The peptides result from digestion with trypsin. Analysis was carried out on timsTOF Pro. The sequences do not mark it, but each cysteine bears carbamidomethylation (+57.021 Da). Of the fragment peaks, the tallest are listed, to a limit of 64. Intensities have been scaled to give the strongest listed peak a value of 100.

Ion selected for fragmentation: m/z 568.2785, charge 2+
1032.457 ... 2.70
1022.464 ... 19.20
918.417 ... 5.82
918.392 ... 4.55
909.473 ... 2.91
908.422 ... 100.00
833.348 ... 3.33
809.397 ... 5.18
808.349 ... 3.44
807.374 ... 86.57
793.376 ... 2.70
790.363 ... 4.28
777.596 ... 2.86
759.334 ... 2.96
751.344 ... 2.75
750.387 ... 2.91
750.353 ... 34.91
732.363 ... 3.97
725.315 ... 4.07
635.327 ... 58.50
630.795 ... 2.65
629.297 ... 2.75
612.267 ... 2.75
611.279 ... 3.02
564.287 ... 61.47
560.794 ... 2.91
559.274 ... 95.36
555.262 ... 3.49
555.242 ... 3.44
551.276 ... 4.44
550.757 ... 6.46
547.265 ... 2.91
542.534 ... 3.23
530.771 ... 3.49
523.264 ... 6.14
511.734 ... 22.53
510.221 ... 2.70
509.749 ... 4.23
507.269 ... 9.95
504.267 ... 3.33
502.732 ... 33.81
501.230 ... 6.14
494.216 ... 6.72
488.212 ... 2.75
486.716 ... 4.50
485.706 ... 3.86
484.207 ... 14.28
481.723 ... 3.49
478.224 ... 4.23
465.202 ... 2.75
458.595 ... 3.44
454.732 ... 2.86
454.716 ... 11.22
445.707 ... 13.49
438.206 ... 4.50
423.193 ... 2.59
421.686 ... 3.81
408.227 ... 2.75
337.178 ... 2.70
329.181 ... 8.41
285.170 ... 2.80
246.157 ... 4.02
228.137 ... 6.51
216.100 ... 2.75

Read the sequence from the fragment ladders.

The precursor ion at m/z 568.2785 carries charge 2+, so its neutral mass is 1134.542 Da.

Series: y; read from: C-terminus; start: water plus a proton (19.018):
y2 246.157: +227.139 = a gap that fits A + R, or L/I + N, or Q + V (order open)
y4 507.269: +261.112 = a gap that fits F + N (order open)
y5 564.287: +57.018 = G
y6 635.327: +71.040 = A
y7 750.353: +115.026 = D
y8 807.374: +57.021 = G
y9 908.422: +101.048 = T
y10 1022.464: +114.042 = N
MH+ - last y ion: 113.09 = L/I

b series from the N-terminal end, starting value H+ (1.007):
b2 228.137: +227.130 = a gap that fits A + R, or L/I + N, or Q + V (order open)
b3 329.181: +101.044 = T
b5 501.230: +172.049 = a gap that fits D + G (order open)

The steps fix LNTGDAG[261.112 Da][227.139 Da], where a mass stands for residues that they leave open. Read L as L or I.

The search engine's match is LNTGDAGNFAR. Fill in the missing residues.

NF accounts for the 261.112 gap (calc. 261.111).
AR accounts for the 227.139 gap (calc. 227.138).
The peptide's calculated mass is 1134.542 Da.

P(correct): 0.99
Identified fragments:
y2: 246.157
y4: 507.269
y5: 564.287
y6: 635.327
y7: 750.353
y8: 807.374
y9: 908.422
y9 2+: 454.716
y10: 1022.464
y10 2+: 511.734
b2: 228.137
b3: 329.181
b5: 501.230
y5-NH3: 547.265
y9-H2O 2+: 445.707
y10-H2O 2+: 502.732
b5-NH3: 484.207
b6-NH3: 555.242
b7-H2O: 611.279
b7-NH3: 612.267
b8-H2O: 725.315
p-H2O 2+: 559.274